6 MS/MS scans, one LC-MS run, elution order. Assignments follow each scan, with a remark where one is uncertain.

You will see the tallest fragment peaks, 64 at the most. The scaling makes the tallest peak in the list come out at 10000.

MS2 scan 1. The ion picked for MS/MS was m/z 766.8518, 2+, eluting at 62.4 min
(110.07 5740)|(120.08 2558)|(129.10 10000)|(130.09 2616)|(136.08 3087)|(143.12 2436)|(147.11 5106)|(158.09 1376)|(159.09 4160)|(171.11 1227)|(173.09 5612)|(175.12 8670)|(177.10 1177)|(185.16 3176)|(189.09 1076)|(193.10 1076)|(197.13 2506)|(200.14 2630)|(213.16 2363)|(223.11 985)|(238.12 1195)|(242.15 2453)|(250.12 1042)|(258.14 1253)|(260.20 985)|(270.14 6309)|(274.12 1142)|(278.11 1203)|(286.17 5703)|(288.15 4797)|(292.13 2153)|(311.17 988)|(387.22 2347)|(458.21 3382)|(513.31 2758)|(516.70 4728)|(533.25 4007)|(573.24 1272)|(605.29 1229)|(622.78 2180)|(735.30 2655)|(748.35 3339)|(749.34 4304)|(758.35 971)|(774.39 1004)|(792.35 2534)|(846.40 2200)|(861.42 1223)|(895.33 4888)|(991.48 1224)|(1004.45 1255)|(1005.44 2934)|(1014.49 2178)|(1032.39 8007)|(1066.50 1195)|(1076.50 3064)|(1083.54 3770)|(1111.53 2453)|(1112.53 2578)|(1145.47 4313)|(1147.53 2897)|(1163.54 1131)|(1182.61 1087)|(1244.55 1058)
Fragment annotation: 175.12 -> y1, 533.25 -> y4, 735.30 -> y6, 895.33 -> y7, 1032.39 -> y8, 516.70 -> y8++, 1145.47 -> y9, 573.24 -> y9++, 1244.55 -> y10, 622.78 -> y10++, 189.09 -> b2, 288.15 -> b3, 387.22 -> b4, 158.09 -> y1-NH3, 458.21 -> y3-H2O, 270.14 -> b3-H2O, 286.17 -> int SVV, 110.07 -> immonium H, 159.09 -> immonium W
Sequence: TSVVIHC(cam)SDGWDR at M+1
Certainty: high

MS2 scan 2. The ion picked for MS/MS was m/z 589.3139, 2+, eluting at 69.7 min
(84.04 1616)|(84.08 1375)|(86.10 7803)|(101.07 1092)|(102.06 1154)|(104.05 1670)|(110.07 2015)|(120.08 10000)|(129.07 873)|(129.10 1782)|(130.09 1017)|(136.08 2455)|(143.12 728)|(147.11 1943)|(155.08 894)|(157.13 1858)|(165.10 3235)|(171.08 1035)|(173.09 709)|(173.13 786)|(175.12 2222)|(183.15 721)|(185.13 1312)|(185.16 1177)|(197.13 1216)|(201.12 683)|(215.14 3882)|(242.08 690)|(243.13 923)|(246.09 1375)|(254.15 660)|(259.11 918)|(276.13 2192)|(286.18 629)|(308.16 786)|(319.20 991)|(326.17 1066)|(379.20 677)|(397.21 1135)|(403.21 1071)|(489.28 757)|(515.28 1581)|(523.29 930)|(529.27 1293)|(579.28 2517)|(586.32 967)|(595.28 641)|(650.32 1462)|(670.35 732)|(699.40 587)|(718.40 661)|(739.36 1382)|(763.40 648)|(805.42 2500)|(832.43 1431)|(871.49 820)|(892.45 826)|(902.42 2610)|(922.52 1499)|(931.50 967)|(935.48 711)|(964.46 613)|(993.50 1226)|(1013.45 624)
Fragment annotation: 147.11 -> y1, 579.28 -> y5, 650.32 -> y6, 763.40 -> y7, 935.48 -> y9, 243.13 -> b2, 129.10 -> y1-H2O, 130.09 -> y1-NH3, 515.28 -> y5-CH4SO, 586.32 -> y6-CH4SO, 699.40 -> y7-CH4SO, 871.49 -> y9-CH4SO, 326.17 -> b3-H2O, 397.21 -> b4-H2O, 102.06 -> a1, 215.14 -> a2, 286.18 -> int ITA, 84.04 -> immonium E-H2O, 84.08 -> immonium K-NH3, 86.10 -> immonium L/I, 104.05 -> immonium M
Sequence: EITALAPSTM(ox)K
Certainty: medium

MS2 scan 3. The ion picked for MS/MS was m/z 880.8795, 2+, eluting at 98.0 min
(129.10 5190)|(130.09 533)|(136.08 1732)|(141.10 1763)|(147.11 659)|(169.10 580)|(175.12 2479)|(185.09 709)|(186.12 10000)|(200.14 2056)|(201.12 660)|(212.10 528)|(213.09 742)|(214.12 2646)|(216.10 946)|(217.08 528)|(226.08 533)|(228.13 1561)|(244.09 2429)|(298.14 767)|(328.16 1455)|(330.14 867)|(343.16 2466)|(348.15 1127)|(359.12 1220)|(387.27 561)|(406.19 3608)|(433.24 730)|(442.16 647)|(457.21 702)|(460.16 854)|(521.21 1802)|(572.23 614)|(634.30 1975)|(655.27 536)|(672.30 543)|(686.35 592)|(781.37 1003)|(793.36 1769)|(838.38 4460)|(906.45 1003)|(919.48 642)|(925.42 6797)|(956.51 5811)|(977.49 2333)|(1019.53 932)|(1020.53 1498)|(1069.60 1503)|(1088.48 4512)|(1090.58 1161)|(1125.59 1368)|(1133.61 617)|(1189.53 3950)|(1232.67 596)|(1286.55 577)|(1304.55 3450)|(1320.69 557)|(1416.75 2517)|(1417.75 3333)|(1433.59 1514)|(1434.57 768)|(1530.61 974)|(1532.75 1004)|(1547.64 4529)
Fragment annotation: 175.12 -> y1, 406.19 -> y3, 521.21 -> y4, 634.30 -> y5, 781.37 -> y6, 838.38 -> y7, 925.42 -> y8, 1088.48 -> y9, 1189.53 -> y10, 1304.55 -> y11, 1433.59 -> y12, 1547.64 -> y13, 214.12 -> b2, 328.16 -> b3, 457.21 -> b4, 572.23 -> b5, 1286.55 -> y11-H2O, 1530.61 -> y13-NH3, 655.27 -> b6-H2O, 186.12 -> a2, 216.10 -> int NE-CO, 217.08 -> int DT, 226.08 -> int NE-H2O, 244.09 -> int NE, 343.16 -> int VNE, 359.12 -> int NED, 460.16 -> int NEDT, 136.08 -> immonium Y
Sequence: (cam)-GVNEDTYSGFLDC(cam)AR
Certainty: medium

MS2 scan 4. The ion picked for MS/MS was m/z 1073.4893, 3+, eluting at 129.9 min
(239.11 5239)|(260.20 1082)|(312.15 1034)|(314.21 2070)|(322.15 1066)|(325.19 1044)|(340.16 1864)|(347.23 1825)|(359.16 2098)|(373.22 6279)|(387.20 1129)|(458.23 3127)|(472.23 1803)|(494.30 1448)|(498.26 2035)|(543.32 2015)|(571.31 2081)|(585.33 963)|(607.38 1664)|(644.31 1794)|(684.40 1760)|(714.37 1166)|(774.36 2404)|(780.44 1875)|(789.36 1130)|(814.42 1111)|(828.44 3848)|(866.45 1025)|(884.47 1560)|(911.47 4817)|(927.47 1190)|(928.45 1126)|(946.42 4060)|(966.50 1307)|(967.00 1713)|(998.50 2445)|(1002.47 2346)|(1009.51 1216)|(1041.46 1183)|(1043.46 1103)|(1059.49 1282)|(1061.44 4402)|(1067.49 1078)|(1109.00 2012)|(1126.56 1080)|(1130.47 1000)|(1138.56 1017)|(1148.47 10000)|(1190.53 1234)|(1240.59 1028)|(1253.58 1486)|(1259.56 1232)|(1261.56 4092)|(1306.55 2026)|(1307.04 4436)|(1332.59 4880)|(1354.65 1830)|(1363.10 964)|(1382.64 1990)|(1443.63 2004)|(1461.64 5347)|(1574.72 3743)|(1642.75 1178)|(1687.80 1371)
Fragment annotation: 260.20 -> y2, 347.23 -> y3, 494.30 -> y4, 607.38 -> y5, 1009.51 -> y9, 1138.56 -> y10, 1253.58 -> y11, 1382.64 -> y12, 1109.00 -> y19++, 1190.53 -> y20++, 314.21 -> b3, 1002.47 -> b8, 1642.75 -> b14, 1306.55 -> b22++, 1363.10 -> b23++, 1067.49 -> prec-H2O+++, 1307.04 -> b22++ iso1
Sequence: TLVLDC(cam)HYPEDEIGH(cam)EDEAESDIFSIK
Certainty: very low
Alternatives: TLVLDC(cam)HYPE(cam)DEIGHEDEAESDIFSIK [very low]
The fragments leave the site open.

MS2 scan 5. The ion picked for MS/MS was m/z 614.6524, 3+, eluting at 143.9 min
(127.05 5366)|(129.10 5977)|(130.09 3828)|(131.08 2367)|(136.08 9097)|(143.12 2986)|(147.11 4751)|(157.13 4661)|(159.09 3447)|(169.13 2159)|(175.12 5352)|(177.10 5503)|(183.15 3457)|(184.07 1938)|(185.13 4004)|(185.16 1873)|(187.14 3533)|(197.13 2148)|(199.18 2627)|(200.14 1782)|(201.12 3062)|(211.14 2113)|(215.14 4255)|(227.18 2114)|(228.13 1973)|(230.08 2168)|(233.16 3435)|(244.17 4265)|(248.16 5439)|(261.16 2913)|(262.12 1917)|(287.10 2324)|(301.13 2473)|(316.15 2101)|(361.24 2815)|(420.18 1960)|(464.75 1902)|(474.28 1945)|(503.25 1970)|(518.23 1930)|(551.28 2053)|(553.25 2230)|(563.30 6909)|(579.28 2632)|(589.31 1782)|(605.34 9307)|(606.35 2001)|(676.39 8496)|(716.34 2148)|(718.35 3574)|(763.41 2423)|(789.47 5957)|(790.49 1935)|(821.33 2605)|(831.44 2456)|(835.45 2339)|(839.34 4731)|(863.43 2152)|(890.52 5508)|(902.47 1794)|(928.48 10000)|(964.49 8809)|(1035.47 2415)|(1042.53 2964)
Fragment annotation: 147.11 -> y1, 248.16 -> y2, 361.24 -> y3, 563.30 -> y5, 676.39 -> y6, 789.47 -> y7, 890.52 -> y8, 839.34 -> b8, 420.18 -> b8++, 129.10 -> y1-H2O, 130.09 -> y1-NH3, 821.33 -> b8-H2O, 1035.47 -> b10-H2O, 518.23 -> b10-H2O++, 228.13 -> int GGL, 316.15 -> int LSD
Sequence: (ac)-NGGLGHM(ox)NITLLSDITK
Certainty: medium

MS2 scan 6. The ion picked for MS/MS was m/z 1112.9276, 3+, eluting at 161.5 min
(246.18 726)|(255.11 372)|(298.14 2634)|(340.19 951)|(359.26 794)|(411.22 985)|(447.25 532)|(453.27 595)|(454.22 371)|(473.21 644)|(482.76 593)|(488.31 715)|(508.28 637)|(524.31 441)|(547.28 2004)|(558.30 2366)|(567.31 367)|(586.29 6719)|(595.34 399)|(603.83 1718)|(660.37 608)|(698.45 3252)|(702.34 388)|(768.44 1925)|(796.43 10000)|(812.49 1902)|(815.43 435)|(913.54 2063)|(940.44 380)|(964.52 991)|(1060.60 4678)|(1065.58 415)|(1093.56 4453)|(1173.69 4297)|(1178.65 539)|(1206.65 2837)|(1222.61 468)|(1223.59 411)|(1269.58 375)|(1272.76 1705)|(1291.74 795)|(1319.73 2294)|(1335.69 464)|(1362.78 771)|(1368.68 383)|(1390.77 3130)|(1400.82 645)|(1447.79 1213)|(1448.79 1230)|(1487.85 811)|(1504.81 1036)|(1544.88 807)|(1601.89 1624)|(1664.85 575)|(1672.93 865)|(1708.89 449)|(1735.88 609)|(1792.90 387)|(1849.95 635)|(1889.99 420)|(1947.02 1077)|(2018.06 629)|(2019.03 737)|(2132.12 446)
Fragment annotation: 246.18 -> y2, 359.26 -> y3, 488.31 -> y4, 698.45 -> y6, 812.49 -> y7, 913.54 -> y8, 1060.60 -> y9, 1173.69 -> y10, 1272.76 -> y11, 1400.82 -> y12, 1487.85 -> y13, 1544.88 -> y14, 1601.89 -> y15, 1672.93 -> y16, 1889.99 -> y18, 1947.02 -> y19, 473.21 -> b4, 586.29 -> b5, 796.43 -> b7, 447.25 -> b8++, 964.52 -> b9, 482.76 -> b9++, 1093.56 -> b10, 547.28 -> b10++, 1206.65 -> b11, 603.83 -> b11++, 1319.73 -> b12, 660.37 -> b12++, 1390.77 -> b13, 1447.79 -> b14, 1504.81 -> b15, 1664.85 -> b16, 1735.88 -> b17, 1792.90 -> b18, 558.30 -> a5, 768.44 -> a7, 1178.65 -> a11, 1291.74 -> a12, 1362.78 -> a13, 298.14 -> int PAE, 340.19 -> int PLE, 411.22 -> int LPAE, 453.27 -> int PLEI, 508.28 -> int PLPAE, 524.31 -> int PAEIL, 1448.79 -> b14 iso1
Sequence: (cam)-RDGSIPLPAEILAGGC(cam)AGGSQVIFTNPLEIVK
Certainty: very low
Alternatives: RD(cam)GSIPLPAEILAGGC(cam)AGGSQVIFTNPLEIVK [very low]
The fragments leave the site open.

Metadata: Species of origin: Mus musculus. Sample details: genotype: wild type. Protein digestion was performed with trypsin. Setup: Q Exactive Plus, HCD.